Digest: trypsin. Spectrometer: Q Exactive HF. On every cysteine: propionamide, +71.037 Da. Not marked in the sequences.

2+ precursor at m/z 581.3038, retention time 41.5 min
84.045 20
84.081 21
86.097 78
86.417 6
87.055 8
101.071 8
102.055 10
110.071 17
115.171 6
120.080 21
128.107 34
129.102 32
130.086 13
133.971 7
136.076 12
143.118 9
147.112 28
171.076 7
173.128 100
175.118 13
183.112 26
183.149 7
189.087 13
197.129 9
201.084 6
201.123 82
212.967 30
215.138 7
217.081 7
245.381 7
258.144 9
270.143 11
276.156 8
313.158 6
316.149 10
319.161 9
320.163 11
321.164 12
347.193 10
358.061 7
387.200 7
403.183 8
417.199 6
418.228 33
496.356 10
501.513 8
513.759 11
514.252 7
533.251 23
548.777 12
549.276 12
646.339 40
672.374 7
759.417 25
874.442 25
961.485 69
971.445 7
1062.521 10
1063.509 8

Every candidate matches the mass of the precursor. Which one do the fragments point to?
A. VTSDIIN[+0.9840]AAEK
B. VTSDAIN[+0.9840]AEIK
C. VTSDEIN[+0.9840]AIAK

A, peptide VTSDIIN[+0.9840]AAEK. Matches among the b and y ions: 12 for A, 7 for B and 7 for C.

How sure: high, 99%
Fragment annotation: [(147.112, "y1"), (276.156, "y2"), (347.193, "y3"), (418.228, "y4"), (533.251, "y5"), (646.339, "y6"), (759.417, "y7"), (874.442, "y8"), (961.485, "y9"), (1062.521, "y10"), (201.123, "b2"), (403.183, "b4"), (129.102, "y1-H2O"), (130.086, "y1-NH3"), (258.144, "y2-H2O"), (183.112, "b2-H2O"), (270.143, "b3-H2O"), (173.128, "a2"), (171.076, "TS-H2O internal"), (189.087, "TS internal"), (201.084, "AE internal"), (316.149, "SDI internal"), (417.199, "TSDI internal"), (84.045, "E-H2O immonium"), (84.081, "K-NH3 immonium"), (86.097, "L/I immonium"), (102.055, "E immonium")]